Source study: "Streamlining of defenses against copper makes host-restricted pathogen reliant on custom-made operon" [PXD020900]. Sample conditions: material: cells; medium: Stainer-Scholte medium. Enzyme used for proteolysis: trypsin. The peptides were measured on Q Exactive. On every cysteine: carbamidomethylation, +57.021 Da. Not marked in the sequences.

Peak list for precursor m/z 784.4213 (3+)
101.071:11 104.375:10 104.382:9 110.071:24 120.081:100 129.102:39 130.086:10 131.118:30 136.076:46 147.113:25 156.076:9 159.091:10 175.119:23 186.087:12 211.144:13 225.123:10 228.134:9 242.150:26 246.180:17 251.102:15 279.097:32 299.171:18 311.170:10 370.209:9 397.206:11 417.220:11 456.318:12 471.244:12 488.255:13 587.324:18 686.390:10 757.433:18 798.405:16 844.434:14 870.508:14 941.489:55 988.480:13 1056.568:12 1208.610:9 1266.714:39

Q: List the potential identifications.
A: LQGAVSSEQGKPLADIAVVAGANR [90%]

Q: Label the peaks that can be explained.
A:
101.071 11 imm(Q)
104.375 10 unknown
104.382 9 unknown
110.071 24 unknown
120.081 100 unknown
129.102 39 unknown
130.086 10 unknown
131.118 30 unknown
136.076 46 unknown
147.113 25 unknown
156.076 9 unknown
159.091 10 unknown
175.119 23 y1
186.087 12 unknown
211.144 13 unknown
225.123 10 b2-NH3
228.134 9 int. GAV
242.150 26 b2
246.180 17 unknown
251.102 15 unknown
279.097 32 unknown
299.171 18 b3
311.170 10 unknown
370.209 9 b4
397.206 11 int. PLAD
417.220 11 y4
456.318 12 unknown
471.244 12 unknown
488.255 13 y5
587.324 18 y6
686.390 10 y7
757.433 18 y8
798.405 16 unknown
844.434 14 unknown
870.508 14 y9
941.489 55 unknown
988.480 13 unknown
1056.568 12 y11
1208.610 9 unknown
1266.714 39 y13